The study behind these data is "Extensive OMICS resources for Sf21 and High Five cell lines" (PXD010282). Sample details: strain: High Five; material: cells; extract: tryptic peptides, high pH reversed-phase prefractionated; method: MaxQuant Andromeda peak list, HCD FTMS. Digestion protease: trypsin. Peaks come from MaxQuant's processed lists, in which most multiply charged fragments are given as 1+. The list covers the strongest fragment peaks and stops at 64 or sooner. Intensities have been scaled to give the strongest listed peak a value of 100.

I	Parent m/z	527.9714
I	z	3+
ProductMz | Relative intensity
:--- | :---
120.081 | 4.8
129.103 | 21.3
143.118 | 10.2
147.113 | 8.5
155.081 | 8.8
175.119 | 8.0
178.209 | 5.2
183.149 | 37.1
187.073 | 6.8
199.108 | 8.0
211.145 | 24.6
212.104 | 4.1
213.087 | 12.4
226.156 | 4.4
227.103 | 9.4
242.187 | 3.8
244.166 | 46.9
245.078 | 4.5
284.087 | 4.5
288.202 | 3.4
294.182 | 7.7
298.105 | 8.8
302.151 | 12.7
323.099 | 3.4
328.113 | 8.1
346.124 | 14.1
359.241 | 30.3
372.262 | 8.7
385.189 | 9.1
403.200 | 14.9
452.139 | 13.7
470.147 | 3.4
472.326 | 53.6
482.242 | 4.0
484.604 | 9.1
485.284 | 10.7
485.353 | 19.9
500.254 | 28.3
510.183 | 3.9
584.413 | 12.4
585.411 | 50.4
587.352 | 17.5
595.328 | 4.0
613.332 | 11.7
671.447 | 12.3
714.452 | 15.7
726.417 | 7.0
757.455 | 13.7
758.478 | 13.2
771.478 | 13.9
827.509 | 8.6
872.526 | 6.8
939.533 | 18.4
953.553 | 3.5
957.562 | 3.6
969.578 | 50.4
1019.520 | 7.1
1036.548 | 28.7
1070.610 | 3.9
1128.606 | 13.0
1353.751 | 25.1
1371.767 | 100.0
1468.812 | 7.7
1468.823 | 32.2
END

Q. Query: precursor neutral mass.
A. Subtract 1.00728 from the m/z and multiply the result by 3: 1580.892 Da.

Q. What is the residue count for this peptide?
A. Peptide length = 15 residues.

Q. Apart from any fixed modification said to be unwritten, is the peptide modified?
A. Nope.

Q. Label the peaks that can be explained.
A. imm(F) (120.081), y1-H2O (129.103), y1 (147.113), int PG (155.081), a2 (183.149), int TP (199.108), b2 (211.145), int PN (212.104), y2-H2O (226.156), int LK (242.187), y2 (244.166), int PGF (302.151), y3 (372.262), int PGFT (403.200), y9^2+ (485.284), y4 (485.353), int PPGFT (500.254), y5 (584.413), b6-H2O (595.328), b6 (613.332), y6 (671.447), y7 (758.478), y8 (872.526), y9 (969.578), y10 (1070.610), y13-H2O (1353.751), y13 (1371.767), y14 (1468.812)

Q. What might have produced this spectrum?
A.
1. LPPGFTPNSSVLKPK	99%

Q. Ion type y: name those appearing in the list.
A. y1, y2, y3, y4, y5, y6, y7, y8, y9, y10, y13 and y14.

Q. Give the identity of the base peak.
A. The peak at m/z 1371.767 belongs to y13, i.e. the last 13 residues (PGFTPNSSVLKPK), charge 1+.